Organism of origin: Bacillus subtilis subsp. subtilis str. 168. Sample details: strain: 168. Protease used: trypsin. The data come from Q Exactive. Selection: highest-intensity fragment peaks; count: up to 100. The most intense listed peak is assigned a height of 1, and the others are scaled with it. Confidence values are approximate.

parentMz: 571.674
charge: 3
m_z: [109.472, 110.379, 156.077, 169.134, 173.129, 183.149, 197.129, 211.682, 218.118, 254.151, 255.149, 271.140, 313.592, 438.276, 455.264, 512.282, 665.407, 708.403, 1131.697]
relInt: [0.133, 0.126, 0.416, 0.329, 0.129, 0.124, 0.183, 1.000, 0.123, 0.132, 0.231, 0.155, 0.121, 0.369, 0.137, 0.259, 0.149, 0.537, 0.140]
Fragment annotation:
- 708.403: y7
- 156.077: y1
- 438.276: int(PLIN)
- 512.282: y5
- 255.149: y2
- 271.140: b3
- 665.407: b7
- 455.264: b5
- 254.151: int(PVG)
Possible peptides: {"VGNALPLINIPVGTVVH": "90%"}
Modifications: none
Explained intensity: 50%
Bond coverage: 7 of 16
Organism: Bacillus subtilis
Cleavage: one end was not made by the enzyme